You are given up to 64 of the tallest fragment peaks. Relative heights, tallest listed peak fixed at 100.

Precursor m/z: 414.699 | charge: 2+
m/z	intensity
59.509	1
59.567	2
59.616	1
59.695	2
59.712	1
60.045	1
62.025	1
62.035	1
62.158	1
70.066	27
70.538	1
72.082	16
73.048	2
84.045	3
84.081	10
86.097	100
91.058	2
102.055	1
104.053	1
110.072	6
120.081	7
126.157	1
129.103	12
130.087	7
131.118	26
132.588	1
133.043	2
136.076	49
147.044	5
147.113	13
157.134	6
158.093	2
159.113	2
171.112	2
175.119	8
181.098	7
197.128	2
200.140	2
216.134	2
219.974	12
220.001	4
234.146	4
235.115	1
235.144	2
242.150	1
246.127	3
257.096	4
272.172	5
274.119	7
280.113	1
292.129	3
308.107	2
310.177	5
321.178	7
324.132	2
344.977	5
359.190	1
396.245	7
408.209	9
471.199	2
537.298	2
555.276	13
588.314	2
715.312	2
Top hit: LC[Carbamidomethyl]FSSSK
Est. probability: 99%
PTMs: carbamidomethylation on C2
Intensity explained: 45%
Source protein: Smooth, isoform T (sm, A0A0B4K7I2)
Taxon: Drosophila melanogaster
Measured neutral mass: 827.383 Da
What each peak is:
60.045 → imm(S)
84.081 → imm(K-NH3)
86.097 → imm(L/I)
120.081 → imm(F)
129.103 → y_1-H2O
130.087 → y_1-NH3
133.043 → imm(C(cam))
147.113 → y_1
216.134 → y_2-H2O
234.146 → y_2
246.127 → a_2
274.119 → b_2
321.178 → y_3
408.209 → y_4
555.276 → y_5
715.312 → y_6

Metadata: Sample species: Drosophila melanogaster. Recorded for this sample: material: flight muscle. Proteolytic enzyme: trypsin. How were the spectra acquired? On Q Exactive HF, using HCD.